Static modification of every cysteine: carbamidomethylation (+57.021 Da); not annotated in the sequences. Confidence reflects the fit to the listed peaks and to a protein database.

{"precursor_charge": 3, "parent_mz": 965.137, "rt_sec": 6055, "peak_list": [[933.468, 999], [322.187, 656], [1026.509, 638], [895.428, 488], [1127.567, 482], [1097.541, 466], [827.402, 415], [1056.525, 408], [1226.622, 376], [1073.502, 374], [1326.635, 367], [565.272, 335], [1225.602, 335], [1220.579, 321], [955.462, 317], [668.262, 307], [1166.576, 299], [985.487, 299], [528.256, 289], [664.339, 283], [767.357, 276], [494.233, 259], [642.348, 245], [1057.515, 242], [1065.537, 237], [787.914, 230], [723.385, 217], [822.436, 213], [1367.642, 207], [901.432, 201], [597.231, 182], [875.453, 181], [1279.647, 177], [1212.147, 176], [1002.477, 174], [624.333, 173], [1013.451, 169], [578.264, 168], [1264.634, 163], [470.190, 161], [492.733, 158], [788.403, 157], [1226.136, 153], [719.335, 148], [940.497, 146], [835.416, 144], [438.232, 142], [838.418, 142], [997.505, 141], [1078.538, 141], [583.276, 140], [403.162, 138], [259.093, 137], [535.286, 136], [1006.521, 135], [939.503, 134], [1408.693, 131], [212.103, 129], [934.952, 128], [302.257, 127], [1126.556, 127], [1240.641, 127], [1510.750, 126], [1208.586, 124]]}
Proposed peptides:
- QVMREDAATAFFSLTQAAQYVAGDFR | firm
PTMs: none; Elemental formula: C128H193N35O40S; Cleavages seen: 15 of 25; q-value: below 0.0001; Order not fixed by the main ion series: Q1-A8, S13-L14, G23-D24, F25-R26
Peak assignments:
* 322.19 = y2
* 492.73 = b9-H2O++
* 494.23 = y4
* 528.26 = b10-H2O++
* 565.27 = y5
* 664.34 = y6
* 719.34 = b13-NH3++
* 827.40 = y7
* 901.43 = b8
* 955.46 = y8
* 1002.48 = b9
* 1026.51 = y9
* 1073.50 = b10
* 1097.54 = y10
* 1208.59 = y11-NH3
* 1220.58 = b11
* 1225.60 = y11
* 1326.64 = y12
* 1367.64 = b12
Likely co-fragmented peptide: VGVDVATPVTGPEADVM(+15.99)LAAYYAAEVAAK (3+, m/z 965.49): b7 642.35, y8 822.44, y11 1127.57, b15 1408.69

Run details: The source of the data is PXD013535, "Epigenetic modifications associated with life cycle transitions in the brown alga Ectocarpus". The analysed material came from Ectocarpus siliculosus. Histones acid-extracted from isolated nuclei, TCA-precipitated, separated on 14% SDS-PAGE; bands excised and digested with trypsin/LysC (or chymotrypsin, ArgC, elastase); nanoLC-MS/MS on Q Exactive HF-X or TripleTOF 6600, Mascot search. Sample details: strain: Ec32; material: histones from isolated nuclei; extract: acid-extracted histones, SDS-PAGE gel band, protease digest. The digestion used trypsin. Precursors were fragmented using HCD; instrument: Q Exactive HF-X.